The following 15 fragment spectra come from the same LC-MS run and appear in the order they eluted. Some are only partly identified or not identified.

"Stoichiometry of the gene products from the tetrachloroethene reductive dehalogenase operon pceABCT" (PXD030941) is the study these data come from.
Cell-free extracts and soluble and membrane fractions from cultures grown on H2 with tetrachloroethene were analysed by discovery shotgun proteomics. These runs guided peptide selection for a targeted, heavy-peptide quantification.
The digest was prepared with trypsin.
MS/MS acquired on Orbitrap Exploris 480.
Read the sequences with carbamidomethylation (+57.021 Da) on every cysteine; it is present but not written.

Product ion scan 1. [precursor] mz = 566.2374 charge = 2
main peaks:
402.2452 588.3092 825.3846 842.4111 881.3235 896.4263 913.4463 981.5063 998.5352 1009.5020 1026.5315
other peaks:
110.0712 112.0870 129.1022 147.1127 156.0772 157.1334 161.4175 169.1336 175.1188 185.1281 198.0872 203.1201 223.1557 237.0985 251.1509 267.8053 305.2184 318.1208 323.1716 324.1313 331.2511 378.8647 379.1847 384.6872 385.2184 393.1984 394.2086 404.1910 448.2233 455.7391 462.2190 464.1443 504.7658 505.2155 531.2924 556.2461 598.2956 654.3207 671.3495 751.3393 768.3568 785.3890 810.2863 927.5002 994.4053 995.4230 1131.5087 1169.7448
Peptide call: HLAGCEECR
Match probability: 75%
Interpreted peaks: [(175.12, "y1"), (810.29, "y6"), (881.32, "y7"), (994.41, "y8"), (251.15, "b2"), (318.12, "y2-NH3"), (223.16, "a2"), (110.07, "imm(H)"), (112.09, "imm(R-NH3)")]

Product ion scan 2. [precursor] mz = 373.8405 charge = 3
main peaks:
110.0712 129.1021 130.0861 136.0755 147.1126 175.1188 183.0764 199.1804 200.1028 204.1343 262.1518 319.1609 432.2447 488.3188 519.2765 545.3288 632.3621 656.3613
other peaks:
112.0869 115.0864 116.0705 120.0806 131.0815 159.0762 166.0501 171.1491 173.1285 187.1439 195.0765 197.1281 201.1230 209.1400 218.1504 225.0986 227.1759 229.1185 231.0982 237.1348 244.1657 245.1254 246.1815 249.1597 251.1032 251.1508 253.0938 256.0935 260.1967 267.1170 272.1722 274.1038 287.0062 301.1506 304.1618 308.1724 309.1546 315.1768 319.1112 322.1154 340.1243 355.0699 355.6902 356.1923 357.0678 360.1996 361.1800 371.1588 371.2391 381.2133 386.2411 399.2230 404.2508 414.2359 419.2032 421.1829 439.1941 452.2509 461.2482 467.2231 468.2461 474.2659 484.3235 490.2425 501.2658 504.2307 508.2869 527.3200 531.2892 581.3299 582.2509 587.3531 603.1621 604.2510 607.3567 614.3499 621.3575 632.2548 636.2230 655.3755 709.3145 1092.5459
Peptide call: no confident match

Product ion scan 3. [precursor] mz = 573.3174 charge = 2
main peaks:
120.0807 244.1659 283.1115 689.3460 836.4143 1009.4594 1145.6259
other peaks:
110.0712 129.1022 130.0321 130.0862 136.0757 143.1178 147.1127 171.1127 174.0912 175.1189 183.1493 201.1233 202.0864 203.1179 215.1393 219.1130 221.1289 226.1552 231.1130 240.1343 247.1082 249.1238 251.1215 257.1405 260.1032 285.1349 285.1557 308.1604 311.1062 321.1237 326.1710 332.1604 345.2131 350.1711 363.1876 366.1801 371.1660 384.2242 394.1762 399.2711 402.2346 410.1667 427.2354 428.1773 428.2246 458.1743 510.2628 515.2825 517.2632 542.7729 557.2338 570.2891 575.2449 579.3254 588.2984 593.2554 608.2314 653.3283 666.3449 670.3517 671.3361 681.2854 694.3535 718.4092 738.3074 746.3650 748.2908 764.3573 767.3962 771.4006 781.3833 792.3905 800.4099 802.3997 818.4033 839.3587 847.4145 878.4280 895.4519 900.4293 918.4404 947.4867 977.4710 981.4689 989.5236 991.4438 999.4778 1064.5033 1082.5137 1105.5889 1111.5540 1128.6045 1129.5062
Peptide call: RGVDIETISR
Match probability: 50%
Interpreted peaks: [(175.12, "y1"), (718.41, "y6"), (989.52, "y9"), (428.22, "b4"), (670.35, "b6"), (771.40, "b7"), (588.30, "y5-NH3"), (653.33, "b6-NH3"), (1145.63, "prec")]
Probably mixed in: M(ox)YFTADGTPK (2+, m/z 573.76): y1 147.11, y2 244.17, b2 311.11, y3 345.21, y4 402.23, b3 458.17, y5 517.26, y7 689.35, y8 836.41, y9 999.48

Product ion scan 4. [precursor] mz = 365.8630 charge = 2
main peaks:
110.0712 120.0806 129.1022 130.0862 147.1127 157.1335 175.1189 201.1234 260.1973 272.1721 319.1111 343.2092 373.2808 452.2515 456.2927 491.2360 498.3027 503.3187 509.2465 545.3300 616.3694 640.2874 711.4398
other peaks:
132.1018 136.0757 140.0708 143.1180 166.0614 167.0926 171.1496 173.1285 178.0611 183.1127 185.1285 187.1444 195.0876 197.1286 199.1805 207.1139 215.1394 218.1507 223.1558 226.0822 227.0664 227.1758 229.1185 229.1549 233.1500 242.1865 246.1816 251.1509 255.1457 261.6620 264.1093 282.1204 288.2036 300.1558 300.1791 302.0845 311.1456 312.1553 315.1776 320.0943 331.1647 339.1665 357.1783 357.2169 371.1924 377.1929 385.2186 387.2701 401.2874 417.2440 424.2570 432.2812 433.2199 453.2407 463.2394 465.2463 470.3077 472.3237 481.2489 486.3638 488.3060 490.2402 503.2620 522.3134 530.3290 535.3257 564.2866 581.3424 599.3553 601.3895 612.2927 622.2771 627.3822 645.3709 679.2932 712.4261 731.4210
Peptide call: unassigned

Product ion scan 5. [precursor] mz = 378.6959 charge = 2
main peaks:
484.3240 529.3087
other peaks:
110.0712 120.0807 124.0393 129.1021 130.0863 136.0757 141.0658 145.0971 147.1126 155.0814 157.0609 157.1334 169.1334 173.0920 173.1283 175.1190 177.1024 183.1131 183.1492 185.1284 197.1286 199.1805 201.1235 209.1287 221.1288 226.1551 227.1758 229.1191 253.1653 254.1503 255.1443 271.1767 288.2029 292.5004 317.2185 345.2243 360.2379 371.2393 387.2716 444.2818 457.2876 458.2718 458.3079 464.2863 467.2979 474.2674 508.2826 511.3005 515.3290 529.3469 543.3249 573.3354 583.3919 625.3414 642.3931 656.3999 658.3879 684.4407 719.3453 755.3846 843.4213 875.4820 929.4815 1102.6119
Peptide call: no peptide assigned

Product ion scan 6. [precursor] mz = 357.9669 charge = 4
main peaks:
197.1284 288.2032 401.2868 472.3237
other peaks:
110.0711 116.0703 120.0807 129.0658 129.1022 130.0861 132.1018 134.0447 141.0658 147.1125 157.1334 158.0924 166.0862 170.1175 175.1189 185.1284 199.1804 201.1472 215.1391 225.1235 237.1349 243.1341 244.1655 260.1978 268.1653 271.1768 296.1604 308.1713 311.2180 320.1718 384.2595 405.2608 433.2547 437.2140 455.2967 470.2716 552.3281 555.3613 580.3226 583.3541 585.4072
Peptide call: no peptide assigned

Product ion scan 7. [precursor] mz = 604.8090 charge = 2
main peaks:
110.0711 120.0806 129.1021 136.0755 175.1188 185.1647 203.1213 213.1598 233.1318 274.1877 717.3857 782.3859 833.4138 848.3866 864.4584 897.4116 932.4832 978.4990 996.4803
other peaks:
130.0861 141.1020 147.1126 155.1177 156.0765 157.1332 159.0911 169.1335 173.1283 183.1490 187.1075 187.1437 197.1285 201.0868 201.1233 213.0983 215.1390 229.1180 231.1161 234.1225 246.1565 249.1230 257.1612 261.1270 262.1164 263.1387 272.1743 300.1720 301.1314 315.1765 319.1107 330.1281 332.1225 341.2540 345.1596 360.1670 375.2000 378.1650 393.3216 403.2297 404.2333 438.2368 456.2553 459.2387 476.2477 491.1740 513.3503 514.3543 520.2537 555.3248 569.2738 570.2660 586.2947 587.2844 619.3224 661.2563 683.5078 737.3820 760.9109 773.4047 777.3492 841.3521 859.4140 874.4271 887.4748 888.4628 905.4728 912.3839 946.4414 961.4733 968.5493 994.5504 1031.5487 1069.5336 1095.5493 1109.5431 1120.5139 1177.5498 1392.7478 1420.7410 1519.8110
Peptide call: VMNFIQTEAR
Match probability: 99%
Interpreted peaks: [(175.12, "y1"), (246.16, "y2"), (375.20, "y3"), (476.25, "y4"), (717.39, "y6"), (864.46, "y7"), (978.50, "y8"), (1109.54, "y9"), (231.12, "b2"), (345.16, "b3"), (586.29, "y5-H2O"), (587.28, "y5-NH3"), (961.47, "y8-NH3"), (946.44, "b8-NH3"), (203.12, "a2"), (120.08, "imm(F)")]
Probably mixed in: LVVDYVM(ox)TPR (2+, m/z 604.82): b2 213.16, y2 272.17, y4 520.25, y5 619.32, y6 782.39, y7 897.41, y8 996.48, y9 1095.55

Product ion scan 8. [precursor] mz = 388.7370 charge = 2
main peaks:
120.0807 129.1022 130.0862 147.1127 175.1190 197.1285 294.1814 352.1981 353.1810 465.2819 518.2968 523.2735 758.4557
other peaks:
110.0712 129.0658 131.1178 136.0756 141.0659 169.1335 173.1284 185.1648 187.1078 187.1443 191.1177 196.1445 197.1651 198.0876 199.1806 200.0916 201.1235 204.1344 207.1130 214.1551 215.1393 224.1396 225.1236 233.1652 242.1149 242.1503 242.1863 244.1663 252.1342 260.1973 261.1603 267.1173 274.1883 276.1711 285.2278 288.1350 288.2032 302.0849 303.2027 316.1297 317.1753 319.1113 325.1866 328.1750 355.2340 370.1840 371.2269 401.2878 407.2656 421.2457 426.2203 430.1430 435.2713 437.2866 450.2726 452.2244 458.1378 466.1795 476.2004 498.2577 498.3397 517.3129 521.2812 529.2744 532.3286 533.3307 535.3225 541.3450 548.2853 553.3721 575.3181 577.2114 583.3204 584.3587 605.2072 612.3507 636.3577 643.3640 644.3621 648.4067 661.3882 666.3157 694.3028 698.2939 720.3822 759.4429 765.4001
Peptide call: unknown

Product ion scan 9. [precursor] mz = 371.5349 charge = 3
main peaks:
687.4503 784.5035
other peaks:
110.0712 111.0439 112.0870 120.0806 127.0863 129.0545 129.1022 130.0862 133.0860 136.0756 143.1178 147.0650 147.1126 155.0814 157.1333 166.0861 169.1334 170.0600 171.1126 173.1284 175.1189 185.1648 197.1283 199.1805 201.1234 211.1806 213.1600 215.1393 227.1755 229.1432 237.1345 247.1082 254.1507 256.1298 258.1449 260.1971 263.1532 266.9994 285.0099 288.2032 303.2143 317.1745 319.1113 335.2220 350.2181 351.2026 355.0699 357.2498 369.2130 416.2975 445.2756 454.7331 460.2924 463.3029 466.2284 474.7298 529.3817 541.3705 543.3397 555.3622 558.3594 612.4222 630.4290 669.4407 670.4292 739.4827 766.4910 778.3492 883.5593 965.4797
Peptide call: no reliable match

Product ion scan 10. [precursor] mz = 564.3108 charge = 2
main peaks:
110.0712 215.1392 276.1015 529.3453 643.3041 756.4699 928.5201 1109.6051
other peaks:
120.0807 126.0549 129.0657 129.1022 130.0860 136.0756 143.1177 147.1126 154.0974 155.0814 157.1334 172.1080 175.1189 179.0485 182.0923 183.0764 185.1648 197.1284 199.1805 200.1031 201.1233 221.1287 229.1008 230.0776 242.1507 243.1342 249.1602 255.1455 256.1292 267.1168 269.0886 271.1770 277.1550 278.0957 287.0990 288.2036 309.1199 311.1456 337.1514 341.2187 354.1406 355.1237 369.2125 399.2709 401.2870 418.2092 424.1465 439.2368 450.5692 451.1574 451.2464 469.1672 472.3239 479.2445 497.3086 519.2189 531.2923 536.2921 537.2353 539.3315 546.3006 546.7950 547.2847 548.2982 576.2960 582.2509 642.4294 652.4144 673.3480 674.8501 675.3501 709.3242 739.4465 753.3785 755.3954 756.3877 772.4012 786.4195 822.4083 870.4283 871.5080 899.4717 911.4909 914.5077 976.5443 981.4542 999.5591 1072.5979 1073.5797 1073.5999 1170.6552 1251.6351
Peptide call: unknown

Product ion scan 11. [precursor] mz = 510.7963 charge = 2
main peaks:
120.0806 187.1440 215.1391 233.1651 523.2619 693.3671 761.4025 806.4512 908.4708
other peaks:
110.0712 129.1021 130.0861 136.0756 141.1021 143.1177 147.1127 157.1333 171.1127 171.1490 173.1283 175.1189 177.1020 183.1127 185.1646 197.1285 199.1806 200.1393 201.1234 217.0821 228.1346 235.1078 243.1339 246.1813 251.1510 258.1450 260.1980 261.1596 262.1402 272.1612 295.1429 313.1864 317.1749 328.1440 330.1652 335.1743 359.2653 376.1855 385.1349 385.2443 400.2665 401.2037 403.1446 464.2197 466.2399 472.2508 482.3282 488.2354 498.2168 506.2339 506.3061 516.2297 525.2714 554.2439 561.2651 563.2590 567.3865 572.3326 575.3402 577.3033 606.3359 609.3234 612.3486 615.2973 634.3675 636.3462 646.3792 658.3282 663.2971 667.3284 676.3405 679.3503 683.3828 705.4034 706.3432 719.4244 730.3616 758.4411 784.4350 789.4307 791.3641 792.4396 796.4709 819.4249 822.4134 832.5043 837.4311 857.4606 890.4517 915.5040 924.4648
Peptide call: TLIGIGGSFR
Match probability: 95%
Interpreted peaks: [(175.12, "y1"), (466.24, "y4"), (523.26, "y5"), (636.35, "y6"), (693.37, "y7"), (806.45, "y8"), (215.14, "b2"), (385.24, "b4"), (506.23, "y5-NH3"), (676.34, "y7-NH3"), (789.43, "y8-NH3"), (197.13, "b2-H2O"), (187.14, "a2"), (143.12, "internal IG-CO"), (171.11, "internal IG"), (228.13, "internal GIG"), (235.11, "internal SF"), (120.08, "imm(F)")]

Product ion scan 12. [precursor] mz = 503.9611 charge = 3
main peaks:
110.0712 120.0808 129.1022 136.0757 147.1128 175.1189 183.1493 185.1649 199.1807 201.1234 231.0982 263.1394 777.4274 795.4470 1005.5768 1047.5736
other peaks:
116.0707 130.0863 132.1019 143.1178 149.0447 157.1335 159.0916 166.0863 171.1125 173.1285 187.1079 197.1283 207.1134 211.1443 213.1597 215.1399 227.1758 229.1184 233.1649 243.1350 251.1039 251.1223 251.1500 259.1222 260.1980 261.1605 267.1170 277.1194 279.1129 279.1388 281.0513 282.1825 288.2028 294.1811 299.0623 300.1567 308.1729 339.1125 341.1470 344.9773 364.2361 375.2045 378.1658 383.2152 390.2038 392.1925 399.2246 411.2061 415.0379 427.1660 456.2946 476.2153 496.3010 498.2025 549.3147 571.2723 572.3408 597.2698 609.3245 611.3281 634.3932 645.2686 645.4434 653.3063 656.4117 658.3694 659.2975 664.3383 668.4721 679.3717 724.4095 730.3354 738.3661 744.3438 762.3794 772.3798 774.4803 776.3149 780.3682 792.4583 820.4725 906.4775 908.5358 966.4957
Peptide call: VLLHPLVESVEFK
Match probability: 80%
Interpreted peaks: [(147.11, "y1"), (294.18, "y2"), (609.32, "y5"), (738.37, "y6"), (1047.57, "y9"), (213.16, "b2"), (129.10, "y1-H2O"), (130.09, "y1-NH3"), (185.16, "a2"), (110.07, "imm(H)"), (120.08, "imm(F)")]

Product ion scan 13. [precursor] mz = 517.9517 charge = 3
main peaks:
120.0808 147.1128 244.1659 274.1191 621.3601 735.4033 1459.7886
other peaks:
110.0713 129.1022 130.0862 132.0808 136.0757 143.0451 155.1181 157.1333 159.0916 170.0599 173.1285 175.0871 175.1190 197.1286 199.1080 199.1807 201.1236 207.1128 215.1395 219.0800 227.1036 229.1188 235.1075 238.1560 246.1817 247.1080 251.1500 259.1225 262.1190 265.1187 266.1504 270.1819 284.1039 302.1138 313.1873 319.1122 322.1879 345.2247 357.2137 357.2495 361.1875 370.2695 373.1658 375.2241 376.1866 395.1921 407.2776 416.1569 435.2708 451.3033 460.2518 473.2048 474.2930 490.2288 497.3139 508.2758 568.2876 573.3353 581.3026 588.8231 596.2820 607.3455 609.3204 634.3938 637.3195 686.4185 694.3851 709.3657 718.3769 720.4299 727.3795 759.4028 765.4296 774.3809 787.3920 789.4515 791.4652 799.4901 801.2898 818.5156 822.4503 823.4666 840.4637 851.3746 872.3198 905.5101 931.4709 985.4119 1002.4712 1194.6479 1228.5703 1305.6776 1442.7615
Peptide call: unknown

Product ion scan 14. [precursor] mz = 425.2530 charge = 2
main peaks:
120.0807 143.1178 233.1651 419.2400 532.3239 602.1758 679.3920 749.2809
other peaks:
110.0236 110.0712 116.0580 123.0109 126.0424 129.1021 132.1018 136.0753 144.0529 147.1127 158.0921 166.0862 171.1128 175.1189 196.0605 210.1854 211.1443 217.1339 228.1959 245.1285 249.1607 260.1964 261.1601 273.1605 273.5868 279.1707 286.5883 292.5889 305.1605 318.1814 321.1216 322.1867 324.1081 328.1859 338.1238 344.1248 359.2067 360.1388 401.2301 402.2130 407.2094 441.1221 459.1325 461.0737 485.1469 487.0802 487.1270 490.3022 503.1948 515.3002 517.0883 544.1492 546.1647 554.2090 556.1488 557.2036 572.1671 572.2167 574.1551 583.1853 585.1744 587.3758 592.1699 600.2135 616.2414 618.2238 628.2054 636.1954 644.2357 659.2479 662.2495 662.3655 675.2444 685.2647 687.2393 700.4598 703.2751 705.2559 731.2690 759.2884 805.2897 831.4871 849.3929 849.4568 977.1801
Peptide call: GLFLPFR
Match probability: 85%
Interpreted peaks: [(175.12, "y1"), (322.19, "y2"), (419.24, "y3"), (532.32, "y4"), (679.39, "y5"), (171.11, "b2"), (318.18, "b3"), (158.09, "y1-NH3"), (305.16, "y2-NH3"), (401.23, "y3-H2O"), (402.21, "y3-NH3"), (515.30, "y4-NH3"), (662.37, "y5-NH3"), (143.12, "a2"), (211.14, "internal LP"), (217.13, "internal PF-CO"), (233.17, "internal LF-CO"), (245.13, "internal PF"), (261.16, "internal LF"), (120.08, "imm(F)")]

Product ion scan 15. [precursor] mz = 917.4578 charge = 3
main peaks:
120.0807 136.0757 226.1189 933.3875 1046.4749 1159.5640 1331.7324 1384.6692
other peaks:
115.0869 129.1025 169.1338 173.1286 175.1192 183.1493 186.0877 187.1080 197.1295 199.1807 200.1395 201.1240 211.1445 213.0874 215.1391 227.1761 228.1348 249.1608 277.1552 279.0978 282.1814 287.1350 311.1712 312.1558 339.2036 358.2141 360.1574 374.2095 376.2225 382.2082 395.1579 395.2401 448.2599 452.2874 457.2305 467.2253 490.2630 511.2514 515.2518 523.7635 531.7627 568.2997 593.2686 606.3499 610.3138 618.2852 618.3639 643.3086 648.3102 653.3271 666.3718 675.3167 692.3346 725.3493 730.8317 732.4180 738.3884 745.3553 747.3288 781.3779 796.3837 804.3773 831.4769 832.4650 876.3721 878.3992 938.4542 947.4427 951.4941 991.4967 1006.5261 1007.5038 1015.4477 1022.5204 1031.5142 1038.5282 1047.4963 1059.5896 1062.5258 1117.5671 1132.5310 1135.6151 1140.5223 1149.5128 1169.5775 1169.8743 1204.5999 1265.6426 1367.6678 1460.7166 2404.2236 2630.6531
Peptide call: ANTIEFSYVDLLPQLIGEEAENER
Match probability: 90%
Interpreted peaks: [(175.12, "y1"), (618.29, "y5"), (747.33, "y6"), (876.37, "y7"), (933.39, "y8"), (1046.47, "y9"), (1159.56, "y10"), (1384.67, "y12"), (186.09, "b2"), (287.14, "b3"), (1140.52, "b10"), (382.21, "b4-H2O"), (511.25, "b5-H2O"), (745.36, "b7-H2O"), (339.20, "internal LPQ"), (452.29, "internal LLPQ"), (120.08, "imm(F)"), (136.08, "imm(Y)")]